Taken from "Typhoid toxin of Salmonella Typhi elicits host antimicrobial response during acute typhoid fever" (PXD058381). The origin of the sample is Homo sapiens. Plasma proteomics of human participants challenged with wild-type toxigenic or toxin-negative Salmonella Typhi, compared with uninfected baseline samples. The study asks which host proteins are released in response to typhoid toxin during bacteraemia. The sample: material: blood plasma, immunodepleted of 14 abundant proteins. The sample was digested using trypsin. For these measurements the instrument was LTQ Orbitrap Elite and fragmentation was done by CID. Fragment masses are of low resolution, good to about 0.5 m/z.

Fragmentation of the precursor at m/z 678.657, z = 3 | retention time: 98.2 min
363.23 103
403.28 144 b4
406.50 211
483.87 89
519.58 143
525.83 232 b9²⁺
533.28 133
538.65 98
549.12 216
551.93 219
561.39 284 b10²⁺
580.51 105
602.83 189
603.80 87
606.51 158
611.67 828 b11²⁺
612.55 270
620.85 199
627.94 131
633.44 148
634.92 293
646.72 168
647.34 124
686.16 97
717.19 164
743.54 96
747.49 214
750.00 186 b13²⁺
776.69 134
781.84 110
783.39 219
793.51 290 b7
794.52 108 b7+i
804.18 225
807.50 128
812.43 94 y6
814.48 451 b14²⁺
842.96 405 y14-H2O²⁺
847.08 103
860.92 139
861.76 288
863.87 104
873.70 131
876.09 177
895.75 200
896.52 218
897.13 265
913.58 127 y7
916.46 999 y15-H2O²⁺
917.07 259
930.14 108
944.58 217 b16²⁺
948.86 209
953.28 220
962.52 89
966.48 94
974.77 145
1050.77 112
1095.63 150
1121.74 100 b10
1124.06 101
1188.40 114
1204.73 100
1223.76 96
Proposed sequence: IAFAQYVQEATFEEMEK - very likely
Modified residues: none | Calculated monoisotopic mass: 2032.9452 Da | Cleavages seen: 8 of 16 | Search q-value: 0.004 | Source protein: Afamin (AFM, P43652) | Location: 49-65 | Organism: Homo sapiens | Precursor neutral mass: 2032.949 Da | Cleavage: one end was not made by the enzyme | Stretches of unproven order: I1-A4, Q5-V7, Q8-E9, F12-E13, M15-E16